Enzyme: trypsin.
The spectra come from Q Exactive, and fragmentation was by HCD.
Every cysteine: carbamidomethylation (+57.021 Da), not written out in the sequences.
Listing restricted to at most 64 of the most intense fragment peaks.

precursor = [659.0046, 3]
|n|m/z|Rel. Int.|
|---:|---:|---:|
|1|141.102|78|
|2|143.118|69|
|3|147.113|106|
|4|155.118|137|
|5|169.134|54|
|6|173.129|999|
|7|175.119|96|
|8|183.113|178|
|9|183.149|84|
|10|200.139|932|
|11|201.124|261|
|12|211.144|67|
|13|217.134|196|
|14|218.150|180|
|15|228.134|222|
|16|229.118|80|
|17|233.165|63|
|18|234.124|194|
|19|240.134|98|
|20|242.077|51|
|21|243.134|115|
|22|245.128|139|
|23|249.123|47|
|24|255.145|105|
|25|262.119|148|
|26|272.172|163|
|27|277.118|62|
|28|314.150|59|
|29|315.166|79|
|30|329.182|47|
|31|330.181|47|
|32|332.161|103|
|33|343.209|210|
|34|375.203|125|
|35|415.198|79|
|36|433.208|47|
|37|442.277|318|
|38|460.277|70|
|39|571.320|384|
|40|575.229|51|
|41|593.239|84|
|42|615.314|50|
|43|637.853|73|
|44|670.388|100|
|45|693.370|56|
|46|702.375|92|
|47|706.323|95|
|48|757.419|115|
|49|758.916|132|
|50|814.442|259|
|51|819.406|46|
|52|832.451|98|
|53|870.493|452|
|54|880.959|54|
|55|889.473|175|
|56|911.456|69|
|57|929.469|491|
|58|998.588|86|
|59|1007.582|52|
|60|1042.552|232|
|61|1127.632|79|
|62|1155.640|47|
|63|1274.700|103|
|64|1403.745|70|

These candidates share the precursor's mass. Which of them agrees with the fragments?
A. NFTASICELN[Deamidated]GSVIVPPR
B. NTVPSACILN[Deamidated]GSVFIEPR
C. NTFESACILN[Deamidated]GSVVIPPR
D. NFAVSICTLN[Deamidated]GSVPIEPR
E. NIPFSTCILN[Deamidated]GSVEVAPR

E: NIPFSTCILN[Deamidated]GSVEVAPR. Ion types: b and y; matched: 3 for A, 3 for B, 2 for C, 3 for D and 12 for E.

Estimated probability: 99%
Interpreted peaks: y1 175.119 | a2 200.139 | b2 228.134 | y2-NH3 255.145 | y2 272.172 | internal-PFS-H2O 314.150 | internal-PFS 332.161 | y3 343.209 | internal-PFST 433.208 | y4 442.277 | y5 571.320 | internal-PFSTC 593.239 | y6 670.388 | internal-PFSTCI 706.323 | y7 757.419 | y8 814.442 | y9-H2O 911.456 | y9 929.469 | y10 1042.552 | y11 1155.640